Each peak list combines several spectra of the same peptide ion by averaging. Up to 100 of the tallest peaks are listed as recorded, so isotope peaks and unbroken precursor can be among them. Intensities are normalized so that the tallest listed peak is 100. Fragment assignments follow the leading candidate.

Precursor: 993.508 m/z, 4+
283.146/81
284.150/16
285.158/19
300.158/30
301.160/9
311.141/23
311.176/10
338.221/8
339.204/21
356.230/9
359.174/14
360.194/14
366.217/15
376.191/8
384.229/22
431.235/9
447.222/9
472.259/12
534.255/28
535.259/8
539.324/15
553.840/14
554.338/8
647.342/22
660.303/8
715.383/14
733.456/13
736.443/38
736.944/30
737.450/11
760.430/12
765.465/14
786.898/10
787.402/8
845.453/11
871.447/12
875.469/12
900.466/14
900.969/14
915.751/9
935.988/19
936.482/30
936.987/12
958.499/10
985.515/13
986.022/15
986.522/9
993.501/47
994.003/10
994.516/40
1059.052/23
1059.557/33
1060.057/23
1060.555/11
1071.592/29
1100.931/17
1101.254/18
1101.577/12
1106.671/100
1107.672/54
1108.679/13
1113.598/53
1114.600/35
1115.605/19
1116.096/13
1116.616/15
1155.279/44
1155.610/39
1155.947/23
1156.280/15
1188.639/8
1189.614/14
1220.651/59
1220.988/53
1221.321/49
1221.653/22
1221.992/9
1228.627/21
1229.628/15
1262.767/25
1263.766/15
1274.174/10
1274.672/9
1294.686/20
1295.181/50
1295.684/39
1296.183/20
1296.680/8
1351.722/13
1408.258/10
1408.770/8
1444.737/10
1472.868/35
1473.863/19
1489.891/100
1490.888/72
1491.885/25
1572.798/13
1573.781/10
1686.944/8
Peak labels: [(447.222, "y4"), (534.255, "y5"), (647.342, "y6"), (760.430, "y7"), (1113.598, "y10"), (1228.627, "y11"), (1572.798, "y14"), (786.898, "y14^2"), (900.466, "y16^2"), (935.988, "y17^2"), (985.515, "y18^2"), (1059.052, "y19^2"), (1295.181, "y23^2"), (1351.722, "y24^2"), (1408.258, "y25^2"), (311.141, "b2"), (283.146, "a2"), (285.158, "int. VAN"), (360.194, "int. PVY"), (376.191, "int. N[Deamidated]FI"), (431.235, "int. PVYA"), (284.150, "a2 13C"), (535.259, "y5 13C"), (787.402, "y14^2 13C"), (900.969, "y16^2 13C"), (936.482, "y17^2 13C"), (936.987, "y17^2 13C2"), (986.022, "y18^2 13C"), (986.522, "y18^2 13C2"), (1059.557, "y19^2 13C"), (1060.057, "y19^2 13C2"), (1060.555, "y19^2 13C3"), (1114.600, "y10 13C"), (1115.605, "y10 13C2"), (1116.616, "y10 13C3"), (1229.628, "y11 13C"), (1295.684, "y23^2 13C"), (1296.183, "y23^2 13C2"), (1296.680, "y23^2 13C3"), (1408.770, "y25^2 13C"), (1573.781, "y14 13C")]
Peptide: YFPVYAN[Deamidated]DGKLLPN[Deamidated]FIFVANIESKDPQQIISGNEK (prob. 95%)
Mods: deamidation on N7 and deamidation on N14
Monoisotopic mass: 3970.0040 Da
Intensity explained: 37%
Bond coverage: 15 of 34
Source protein: Glycine--tRNA ligase beta subunit (glyS, P00961)
Protein positions: 287-321
Species: Escherichia coli

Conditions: In terms of species, the sample is from Escherichia coli. Fragmentation was carried out by HCD.